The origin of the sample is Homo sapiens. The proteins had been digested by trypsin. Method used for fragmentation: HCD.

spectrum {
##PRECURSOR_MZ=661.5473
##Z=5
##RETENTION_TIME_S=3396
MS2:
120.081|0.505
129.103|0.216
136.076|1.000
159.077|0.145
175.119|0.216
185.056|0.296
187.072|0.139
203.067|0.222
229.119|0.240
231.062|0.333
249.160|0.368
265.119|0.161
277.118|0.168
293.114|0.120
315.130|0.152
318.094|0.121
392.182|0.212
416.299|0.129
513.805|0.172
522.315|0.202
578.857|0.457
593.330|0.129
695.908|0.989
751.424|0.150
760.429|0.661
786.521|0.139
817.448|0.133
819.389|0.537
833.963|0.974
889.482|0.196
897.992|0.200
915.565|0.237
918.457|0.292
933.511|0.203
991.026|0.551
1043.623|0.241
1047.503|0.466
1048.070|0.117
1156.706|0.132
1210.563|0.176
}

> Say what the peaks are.
* 175.12 = y1 +R
* 416.30 = y3 +IK
* 786.52 = y6 +ELK
* 915.57 = y7 +E
* 1043.62 = y8 +Q
* 522.32 = y8^2
* 1156.71 = y9 +L
* 578.86 = y9^2
* 695.91 = y11^2 +AY
* 760.43 = y12^2 +E
* 833.96 = y13^2 +F
* 897.99 = y14^2 +Q
* 933.51 = y15^2 +A
* 991.03 = y16^2 +D
* 231.06 = b2 +DD
* 318.09 = b3 +S
* 819.39 = b7
* 918.46 = b8 +V
* 1047.50 = b9 +E
* 1210.56 = b10 +Y
* 513.81 = y8-NH3^2
* 751.42 = y12-H2O^2
* 889.48 = y14-NH3^2
* 203.07 = a2
* 159.08 = internal DA-CO
* 187.07 = internal DA
* 229.12 = internal VE
* 265.12 = internal EY-CO
* 277.12 = internal FE
* 293.11 = internal EY
* 315.13 = internal DAQ
* 392.18 = internal VEY
* 120.08 = imm. F
* 136.08 = imm. Y

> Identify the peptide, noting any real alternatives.
DDSYKPIVEYIDAQFEAYLQEELKIKR
Estimated probability: 0.90

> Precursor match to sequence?
Expected m/z 661.5415; deviation +8.8 ppm.